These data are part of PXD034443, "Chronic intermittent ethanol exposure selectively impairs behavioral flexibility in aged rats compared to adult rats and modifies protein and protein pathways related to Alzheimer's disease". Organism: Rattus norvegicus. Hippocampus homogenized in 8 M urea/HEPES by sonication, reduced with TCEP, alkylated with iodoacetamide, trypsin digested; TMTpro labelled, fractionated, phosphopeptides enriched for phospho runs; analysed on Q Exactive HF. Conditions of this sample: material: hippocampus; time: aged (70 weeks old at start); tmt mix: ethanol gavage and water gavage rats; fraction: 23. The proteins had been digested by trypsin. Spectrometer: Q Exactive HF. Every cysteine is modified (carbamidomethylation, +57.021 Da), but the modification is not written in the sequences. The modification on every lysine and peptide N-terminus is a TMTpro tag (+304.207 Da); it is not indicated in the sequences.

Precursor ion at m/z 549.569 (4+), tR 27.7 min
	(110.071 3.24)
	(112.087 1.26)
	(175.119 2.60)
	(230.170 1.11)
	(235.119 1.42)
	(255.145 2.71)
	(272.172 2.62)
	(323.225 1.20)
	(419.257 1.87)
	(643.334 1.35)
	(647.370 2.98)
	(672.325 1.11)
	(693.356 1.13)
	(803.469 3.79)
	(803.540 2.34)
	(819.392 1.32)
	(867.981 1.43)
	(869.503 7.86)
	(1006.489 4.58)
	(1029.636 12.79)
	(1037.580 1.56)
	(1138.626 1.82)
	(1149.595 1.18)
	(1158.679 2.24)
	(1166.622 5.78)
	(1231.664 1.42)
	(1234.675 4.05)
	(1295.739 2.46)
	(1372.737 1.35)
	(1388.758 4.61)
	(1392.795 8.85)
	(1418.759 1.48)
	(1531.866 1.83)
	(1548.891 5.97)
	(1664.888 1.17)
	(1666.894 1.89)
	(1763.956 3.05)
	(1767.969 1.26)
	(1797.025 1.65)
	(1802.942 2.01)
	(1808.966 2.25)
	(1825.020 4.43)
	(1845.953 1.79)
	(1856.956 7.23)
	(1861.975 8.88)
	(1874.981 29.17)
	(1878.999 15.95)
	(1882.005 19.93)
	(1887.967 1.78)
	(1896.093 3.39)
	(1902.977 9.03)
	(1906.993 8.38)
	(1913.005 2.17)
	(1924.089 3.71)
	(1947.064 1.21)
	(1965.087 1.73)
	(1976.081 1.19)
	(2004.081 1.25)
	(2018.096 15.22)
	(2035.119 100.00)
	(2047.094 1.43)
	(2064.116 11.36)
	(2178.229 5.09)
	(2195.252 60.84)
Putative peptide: NLDRPHEPEKVPR, probability 0.99
Bonds covered: 10 of 12 | Source protein: Actin-binding protein WASF1 (Wasf1, Q5BJU7) | Position in protein: 183-195 | Observed mass: 2194.247 Da
Fragment assignments:
* 110.071 = H immonium
* 112.087 = R-NH3 immonium
* 175.119 = y1
* 255.145 = y2-NH3
* 272.172 = y2
* 419.257 = b1
* 647.370 = b3
* 803.469 = b4
* 803.540 = y4
* 1029.636 = y6
* 1037.580 = b6
* 1138.626 = a7
* 1149.595 = b7-NH3
* 1158.679 = y7
* 1166.622 = b7
* 1295.739 = y8
* 1392.795 = y9
* 1531.866 = y10-NH3
* 1548.891 = y10
* 1797.025 = a10
* 1825.020 = b10
* 1896.093 = a11
* 1924.089 = b11
* 2195.252 = p